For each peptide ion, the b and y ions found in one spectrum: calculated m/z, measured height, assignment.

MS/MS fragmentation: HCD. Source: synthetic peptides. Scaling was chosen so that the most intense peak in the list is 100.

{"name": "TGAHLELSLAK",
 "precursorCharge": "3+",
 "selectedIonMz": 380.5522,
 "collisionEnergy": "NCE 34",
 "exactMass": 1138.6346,
 "mass_to_charge": [147.113, 159.076, 218.150, 331.234, 367.172, 418.266, 455.771, 480.257, 519.801, 531.350, 609.299, 660.393, 773.477],
 "height": [100, 11, 83, 19, 25, 33, 20, 21, 5, 21, 16, 33, 28],
 "annotation": ["y(1)", "b(2)", "y(2)", "y(3)", "b(4)", "y(4)", "y(8) 2+", "b(5)", "y(10) 2+", "y(5)", "b(6)", "y(6)", "y(7)"]}

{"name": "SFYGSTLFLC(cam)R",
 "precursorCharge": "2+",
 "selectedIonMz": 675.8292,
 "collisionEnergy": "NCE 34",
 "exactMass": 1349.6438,
 "mass_to_charge": [175.119, 235.108, 335.150, 354.697, 398.171, 448.234, 455.193, 595.302, 708.386, 809.434, 896.466, 953.487, 1116.551],
 "height": [14, 30, 12, 1, 2, 17, 3, 45, 26, 28, 32, 100, 76],
 "annotation": ["y(1)", "b(2)", "y(2)", "y(5) 2+", "b(3)", "y(3)", "b(4)", "y(4)", "y(5)", "y(6)", "y(7)", "y(8)", "y(9)"]}

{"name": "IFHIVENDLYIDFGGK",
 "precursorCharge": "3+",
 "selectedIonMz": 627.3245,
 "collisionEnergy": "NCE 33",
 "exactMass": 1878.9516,
 "mass_to_charge": [147.113, 204.134, 261.156, 261.160, 398.219, 408.224, 484.745, 511.303, 523.251, 571.280, 610.371, 636.335, 739.414, 799.398, 853.457, 912.483, 968.484, 1081.568, 1244.631],
 "height": [14, 16, 38, 38, 68, 72, 9, 39, 68, 3, 34, 86, 19, 100, 13, 8, 73, 19, 3],
 "annotation": ["y(1)", "y(2)", "y(3)", "b(2)", "b(3)", "y(4)", "b(8) 2+", "b(4)", "y(5)", "y(10) 2+", "b(5)", "y(6)", "b(6)", "y(7)", "b(7)", "y(8)", "b(8)", "b(9)", "b(10)"]}

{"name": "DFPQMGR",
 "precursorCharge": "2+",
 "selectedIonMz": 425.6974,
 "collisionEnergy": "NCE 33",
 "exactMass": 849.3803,
 "mass_to_charge": [175.119, 232.140, 246.123, 263.103, 294.650, 363.181, 491.239, 588.292],
 "height": [20, 8, 1, 3, 42, 36, 48, 100],
 "annotation": ["y(1)", "y(2)", "y(4) 2+", "b(2)", "y(5) 2+", "y(3)", "y(4)", "y(5)"]}

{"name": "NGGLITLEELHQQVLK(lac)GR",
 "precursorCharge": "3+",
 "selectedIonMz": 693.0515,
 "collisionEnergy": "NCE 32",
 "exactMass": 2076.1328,
 "mass_to_charge": [172.072, 175.119, 229.093, 232.140, 342.177, 432.257, 455.261, 519.296, 545.341, 575.838, 640.359, 644.409, 704.881, 761.423, 766.907, 772.468, 811.947, 868.489, 900.526, 925.031, 953.541, 1037.585, 1150.669, 1279.712, 1408.754, 1521.838, 1622.886],
 "height": [55, 9, 100, 18, 40, 9, 7, 21, 16, 5, 8, 6, 25, 25, 1, 7, 77, 59, 31, 5, 7, 23, 2, 9, 4, 1, 3],
 "annotation": ["b(2)", "y(1)", "b(3)", "y(2)", "b(4)", "y(3)", "b(5)", "y(8) 2+", "y(4)", "y(9) 2+", "y(10) 2+", "y(5)", "y(11) 2+", "y(12) 2+", "b(14) 2+", "y(6)", "y(13) 2+", "y(14) 2+", "y(7)", "y(15) 2+", "y(16) 2+", "y(8)", "y(9)", "y(10)", "y(11)", "y(12)", "y(13)"]}

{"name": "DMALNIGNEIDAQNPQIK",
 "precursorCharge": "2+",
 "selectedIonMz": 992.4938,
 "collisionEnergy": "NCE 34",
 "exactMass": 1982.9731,
 "mass_to_charge": [147.113, 247.075, 260.197, 318.112, 388.255, 431.196, 485.308, 545.239, 599.351, 658.323, 715.344, 727.410, 798.447, 913.474, 958.430, 1026.558, 1155.600, 1269.643, 1326.665, 1439.749, 1553.792],
 "height": [19, 76, 19, 93, 4, 19, 100, 13, 28, 15, 3, 10, 26, 32, 3, 20, 7, 12, 57, 8, 11],
 "annotation": ["y(1)", "b(2)", "y(2)", "b(3)", "y(3)", "b(4)", "y(4)", "b(5)", "y(5)", "b(6)", "b(7)", "y(6)", "y(7)", "y(8)", "b(9)", "y(9)", "y(10)", "y(11)", "y(12)", "y(13)", "y(14)"]}

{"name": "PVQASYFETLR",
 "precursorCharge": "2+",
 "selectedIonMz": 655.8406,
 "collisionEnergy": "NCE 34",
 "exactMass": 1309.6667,
 "mass_to_charge": [175.119, 197.128, 288.203, 325.187, 396.224, 518.293, 665.362, 828.425, 915.457, 986.494, 1114.553, 1213.621],
 "height": [86, 35, 92, 37, 10, 8, 23, 23, 53, 76, 100, 26],
 "annotation": ["y(1)", "b(2)", "y(2)", "b(3)", "b(4)", "y(4)", "y(5)", "y(6)", "y(7)", "y(8)", "y(9)", "y(10)"]}

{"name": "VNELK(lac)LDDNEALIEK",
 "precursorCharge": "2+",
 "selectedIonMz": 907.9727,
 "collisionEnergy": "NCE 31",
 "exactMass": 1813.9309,
 "mass_to_charge": [147.113, 214.119, 276.155, 343.161, 389.239, 456.245, 500.253, 502.324, 573.361, 621.796, 656.361, 680.354, 702.403, 736.896, 769.445, 816.446, 834.920, 884.472, 931.473, 999.499, 1046.500, 1159.584, 1242.585, 1313.622, 1359.700, 1472.784, 1601.827],
 "height": [28, 68, 30, 100, 30, 20, 1, 20, 19, 1, 16, 1, 7, 2, 3, 16, 1, 1, 15, 2, 45, 59, 2, 1, 33, 5, 2],
 "annotation": ["y(1)", "b(2)", "y(2)", "b(3)", "y(3)", "b(4)", "b(8) 2+", "y(4)", "y(5)", "b(10) 2+", "b(5)", "y(11) 2+", "y(6)", "y(12) 2+", "b(6)", "y(7)", "b(14) 2+", "b(7)", "y(8)", "b(8)", "y(9)", "y(10)", "b(10)", "b(11)", "y(11)", "y(12)", "y(13)"]}

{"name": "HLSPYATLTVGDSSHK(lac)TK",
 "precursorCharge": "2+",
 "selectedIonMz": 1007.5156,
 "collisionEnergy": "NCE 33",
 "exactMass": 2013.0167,
 "mass_to_charge": [251.150, 338.182, 448.277, 585.336, 759.400, 874.427, 931.448, 1030.516, 1131.564, 1244.648, 1416.733, 1676.849],
 "height": [100, 41, 10, 6, 16, 9, 23, 8, 12, 5, 5, 6],
 "annotation": ["b(2)", "b(3)", "y(3)", "y(4)", "y(6)", "y(7)", "y(8)", "y(9)", "y(10)", "y(11)", "y(13)", "y(15)"]}